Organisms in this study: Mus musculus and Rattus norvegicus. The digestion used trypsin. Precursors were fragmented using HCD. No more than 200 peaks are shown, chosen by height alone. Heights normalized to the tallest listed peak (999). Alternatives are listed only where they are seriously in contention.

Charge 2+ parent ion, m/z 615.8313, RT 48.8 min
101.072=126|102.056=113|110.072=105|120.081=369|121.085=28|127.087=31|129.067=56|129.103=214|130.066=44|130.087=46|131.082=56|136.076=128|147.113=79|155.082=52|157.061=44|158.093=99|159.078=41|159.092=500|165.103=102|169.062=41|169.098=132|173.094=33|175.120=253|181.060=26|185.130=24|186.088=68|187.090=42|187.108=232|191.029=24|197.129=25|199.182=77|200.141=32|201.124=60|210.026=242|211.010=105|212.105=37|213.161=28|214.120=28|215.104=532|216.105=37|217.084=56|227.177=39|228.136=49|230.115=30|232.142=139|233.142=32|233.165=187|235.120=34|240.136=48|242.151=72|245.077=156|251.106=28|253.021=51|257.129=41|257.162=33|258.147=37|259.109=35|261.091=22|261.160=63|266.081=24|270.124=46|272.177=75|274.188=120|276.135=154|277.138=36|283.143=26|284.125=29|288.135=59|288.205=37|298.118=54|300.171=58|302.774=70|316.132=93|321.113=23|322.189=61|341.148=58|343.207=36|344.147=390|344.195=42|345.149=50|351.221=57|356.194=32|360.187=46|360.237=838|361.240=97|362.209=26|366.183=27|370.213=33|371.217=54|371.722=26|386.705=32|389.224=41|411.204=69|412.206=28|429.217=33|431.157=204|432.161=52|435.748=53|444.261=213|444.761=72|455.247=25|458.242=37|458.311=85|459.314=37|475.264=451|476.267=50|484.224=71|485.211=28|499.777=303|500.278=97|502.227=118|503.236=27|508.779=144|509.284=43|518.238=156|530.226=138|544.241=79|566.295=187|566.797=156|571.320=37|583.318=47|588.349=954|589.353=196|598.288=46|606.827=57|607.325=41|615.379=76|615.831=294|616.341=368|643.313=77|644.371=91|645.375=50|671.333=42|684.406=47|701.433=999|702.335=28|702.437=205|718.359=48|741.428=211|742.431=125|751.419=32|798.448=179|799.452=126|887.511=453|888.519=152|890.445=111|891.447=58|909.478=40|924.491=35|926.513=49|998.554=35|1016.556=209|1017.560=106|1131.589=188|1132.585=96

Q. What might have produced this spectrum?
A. VDEWLLDKGR
Match confidence: 0.99

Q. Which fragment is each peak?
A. 102.056 Imm-E, 158.093 y1-NH3, 159.092 Imm-W, 175.120 y1, 187.108 a2, 199.182 internal LL-CO, 215.104 b2, 216.105 b2 13C, 217.084 internal DE-CO, 227.177 internal LL, 232.142 y2, 245.077 internal DE, 272.177 internal WL-CO, 288.135 internal EW-CO, 298.118 internal EW-H2O, 300.171 internal WL, 316.132 internal EW, 343.207 y3-NH3, 344.147 b3, 345.149 b3 13C, 351.221 y6^2, 360.237 y3, 361.240 y3 13C, 411.204 internal EWL-H2O, 412.206 internal EWL-H2O 13C, 429.217 internal EWL, 431.157 internal DEW, 432.161 internal DEW 13C, 435.748 y7-NH3^2, 444.261 y7^2, 444.761 y7^2 13C, 458.242 y4-NH3, 475.264 y4, 476.267 y4 13C, 499.777 y8-H2O^2, 500.278 y8-H2O^2 13C, 508.779 y8^2, 509.284 y8^2 13C, 530.226 b4, 544.241 internal DEWL, 566.295 y9^2, 566.797 y9^2 13C, 571.320 y5-NH3, 588.349 y5, 589.353 y5 13C, 606.827 precursor-H2O^2, 607.325 precursor-H2O^2 13C, 615.831 precursor^2, 643.313 b5, 684.406 y6-NH3, 701.433 y6, 702.437 y6 13C, 887.511 y7, 888.519 y7 13C, 998.554 y8-H2O, 1016.556 y8, 1017.560 y8 13C, 1131.589 y9, 1132.585 y9 13C

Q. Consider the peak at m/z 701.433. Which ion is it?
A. m/z 701.433 is due to y6, that is, the last 6 residues (LLDKGR), charge 1+.

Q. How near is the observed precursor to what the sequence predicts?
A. Taking 615.8275 as the calculated m/z, the error equals +6.2 ppm.

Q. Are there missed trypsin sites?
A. Yes; the enzyme missed 1, after K8.

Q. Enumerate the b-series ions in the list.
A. b2, b3, b4 and b5.